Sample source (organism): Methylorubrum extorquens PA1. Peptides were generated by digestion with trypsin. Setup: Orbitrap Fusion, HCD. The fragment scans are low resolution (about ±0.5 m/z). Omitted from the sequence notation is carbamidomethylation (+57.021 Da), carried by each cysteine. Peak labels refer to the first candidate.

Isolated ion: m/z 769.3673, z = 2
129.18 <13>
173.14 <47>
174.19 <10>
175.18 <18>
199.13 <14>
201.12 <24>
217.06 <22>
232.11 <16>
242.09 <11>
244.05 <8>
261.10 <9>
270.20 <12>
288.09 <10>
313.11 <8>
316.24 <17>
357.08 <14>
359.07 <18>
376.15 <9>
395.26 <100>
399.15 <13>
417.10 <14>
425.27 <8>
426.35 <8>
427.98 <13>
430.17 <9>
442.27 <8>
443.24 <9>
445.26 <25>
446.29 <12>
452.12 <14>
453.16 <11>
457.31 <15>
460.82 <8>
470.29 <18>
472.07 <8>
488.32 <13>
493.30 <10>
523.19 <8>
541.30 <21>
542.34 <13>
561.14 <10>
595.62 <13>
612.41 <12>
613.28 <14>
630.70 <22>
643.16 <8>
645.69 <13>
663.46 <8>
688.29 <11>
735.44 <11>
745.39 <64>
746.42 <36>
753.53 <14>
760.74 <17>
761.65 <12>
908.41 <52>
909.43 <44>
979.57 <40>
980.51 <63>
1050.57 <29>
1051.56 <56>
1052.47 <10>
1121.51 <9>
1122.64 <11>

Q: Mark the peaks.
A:
- 175.18: y1
- 232.11: y2
- 445.26: y5
- 688.29: y7
- 745.39: y8
- 908.41: y9
- 979.57: y10
- 1050.57: y11
- 1121.51: y12
- 201.12: b2
- 316.24: b3
- 417.10: b4
- 488.32: b5
- 399.15: b4-H2O
- 470.29: b5-H2O
- 541.30: b6-H2O
- 173.14: a2
- 288.09: a3
- 746.42: y8 M+1

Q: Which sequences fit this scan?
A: SIDTAAAYGNEGGVGR
Confidence: 0.99

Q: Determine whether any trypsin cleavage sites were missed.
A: No, none.

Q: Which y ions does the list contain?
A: y1, y2, y5, y7, y8, y9, y10, y11 and y12.